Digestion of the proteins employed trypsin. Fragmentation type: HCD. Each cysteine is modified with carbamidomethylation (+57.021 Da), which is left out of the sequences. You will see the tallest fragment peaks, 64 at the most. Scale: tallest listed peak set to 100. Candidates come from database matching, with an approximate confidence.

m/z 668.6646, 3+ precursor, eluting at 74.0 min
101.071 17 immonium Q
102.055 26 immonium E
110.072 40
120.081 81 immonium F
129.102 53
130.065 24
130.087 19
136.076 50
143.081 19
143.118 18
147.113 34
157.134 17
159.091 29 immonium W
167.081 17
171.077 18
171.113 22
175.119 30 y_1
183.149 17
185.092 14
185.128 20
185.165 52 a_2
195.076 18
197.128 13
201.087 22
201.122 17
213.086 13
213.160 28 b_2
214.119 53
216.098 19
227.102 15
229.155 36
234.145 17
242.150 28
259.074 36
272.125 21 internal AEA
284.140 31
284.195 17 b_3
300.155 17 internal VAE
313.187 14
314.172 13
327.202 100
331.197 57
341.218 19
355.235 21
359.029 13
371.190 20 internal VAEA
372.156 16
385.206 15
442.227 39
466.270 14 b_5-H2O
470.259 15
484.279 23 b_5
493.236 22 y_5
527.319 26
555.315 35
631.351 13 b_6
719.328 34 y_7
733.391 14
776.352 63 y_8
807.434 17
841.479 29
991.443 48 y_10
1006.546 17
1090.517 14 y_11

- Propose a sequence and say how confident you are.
  1. LVAEAFPWVSQGPESSGSR | 99%

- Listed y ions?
  y1, y5, y7, y8, y10 and y11.

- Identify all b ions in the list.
  b2, b3, b5 and b6.

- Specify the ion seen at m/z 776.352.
  Identity of m/z 776.352: y_8 - the last 8 residues (GPESSGSR), charge 1+.